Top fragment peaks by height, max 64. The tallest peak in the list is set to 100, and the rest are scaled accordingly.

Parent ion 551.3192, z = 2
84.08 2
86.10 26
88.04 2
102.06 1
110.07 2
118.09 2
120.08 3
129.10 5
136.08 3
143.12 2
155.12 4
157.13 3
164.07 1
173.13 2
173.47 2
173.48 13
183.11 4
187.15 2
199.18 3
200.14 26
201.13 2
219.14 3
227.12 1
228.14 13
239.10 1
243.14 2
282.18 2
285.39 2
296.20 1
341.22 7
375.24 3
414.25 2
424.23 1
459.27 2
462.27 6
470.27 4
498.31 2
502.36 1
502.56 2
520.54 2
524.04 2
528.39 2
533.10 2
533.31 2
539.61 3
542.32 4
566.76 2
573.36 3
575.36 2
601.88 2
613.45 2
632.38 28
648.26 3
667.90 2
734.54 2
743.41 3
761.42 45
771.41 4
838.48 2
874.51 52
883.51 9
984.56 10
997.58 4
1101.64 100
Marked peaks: y1 +V at 118.09, y2 +T at 219.14, y3 +R at 375.24, y4 +S at 462.27, y5 +L at 575.36, y6 +G at 632.38, y7 +E at 761.42, y8 +L at 874.51, b2 +NL at 228.14, b3 +L at 341.22, b4 +E at 470.27, b8 at 883.51, b9 +T at 984.56, y2-H2O at 201.13, y7-H2O at 743.41, a2 at 200.14, precursor-H2O++ at 542.32, precursor at 1101.64, internal-LE at 243.14, internal-GLSR at 414.25, imm(L/I) at 86.10, imm(E) at 102.06
Peptide: NLLEGLSRTV (99%)
PTMs: none
Formula: C47H84N14O16
Calculated mass: 1100.6190 Da
Precursor error: +4.4 ppm
Share of listed intensity explained: 77%
Taxon: Homo sapiens

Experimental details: The sample under study is from Homo sapiens. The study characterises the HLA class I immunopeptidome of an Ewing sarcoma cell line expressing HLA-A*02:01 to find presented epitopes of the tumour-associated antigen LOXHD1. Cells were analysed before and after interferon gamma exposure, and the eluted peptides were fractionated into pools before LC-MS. Conditions of this sample: run type: fraction series; strain: SK-N-MC expressing HLA-A*02:01; material: cells; health: Ewing sarcoma; treatment: untreated; extract: HLA class I peptides (bb7.2 immunoprecipitation); fraction: 9. The peptides were not produced by a protease digestion step. MS used: Orbitrap Fusion.